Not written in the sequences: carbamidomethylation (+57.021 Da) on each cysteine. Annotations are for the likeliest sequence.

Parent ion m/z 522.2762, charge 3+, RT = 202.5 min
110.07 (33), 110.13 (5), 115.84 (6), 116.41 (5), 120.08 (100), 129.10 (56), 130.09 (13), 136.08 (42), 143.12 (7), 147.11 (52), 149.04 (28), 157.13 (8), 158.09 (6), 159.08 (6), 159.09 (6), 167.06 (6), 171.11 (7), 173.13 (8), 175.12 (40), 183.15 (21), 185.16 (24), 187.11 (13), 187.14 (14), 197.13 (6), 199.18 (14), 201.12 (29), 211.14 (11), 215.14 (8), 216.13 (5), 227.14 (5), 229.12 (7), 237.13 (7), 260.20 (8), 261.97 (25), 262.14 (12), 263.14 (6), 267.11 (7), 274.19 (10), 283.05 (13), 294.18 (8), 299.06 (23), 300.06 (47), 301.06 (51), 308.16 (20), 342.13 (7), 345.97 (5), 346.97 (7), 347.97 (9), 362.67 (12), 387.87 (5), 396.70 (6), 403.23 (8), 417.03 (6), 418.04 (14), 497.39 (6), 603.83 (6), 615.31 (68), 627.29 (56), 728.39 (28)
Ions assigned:
- y1, 175.12
- y2, 274.19
- y3, 403.23
- y5, 615.31
- y5++, 308.16
- y6, 728.39
- b2, 237.13
- b5, 627.29
- b6++, 362.67
- y1-NH3, 158.09
- int PDE, 342.13
- immonium H, 110.07
- immonium F, 120.08
First choice: HVFENPLLPDEVR, very high, 99%
Mods: none; Molecular formula: C71H109N19O21; Calculated monoisotopic mass: 1563.8045 Da; Mass error: +1.4 ppm; Intensity explained: 37%; Source protein: Glycosyl hydrolase family 13 catalytic domain-containing protein (TRIADDRAFT_52838, B3RKN9); Residues the ladder does not order: H1-V2, F3-N5, P9-D10

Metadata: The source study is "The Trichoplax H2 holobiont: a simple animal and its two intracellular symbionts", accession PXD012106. Derived from Trichoplax sp. H2. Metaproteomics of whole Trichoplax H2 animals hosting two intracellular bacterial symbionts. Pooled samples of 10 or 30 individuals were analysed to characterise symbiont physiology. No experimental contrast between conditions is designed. FASP digestion of pooled Trichoplax (10 or 30 animals), 0.8-3 ug peptide, nanoLC 75 cm C18 column with 460 min gradient, Q Exactive Plus. Recorded for this sample: material: whole animals. Protease for the digest: trypsin. Dissociation method: HCD.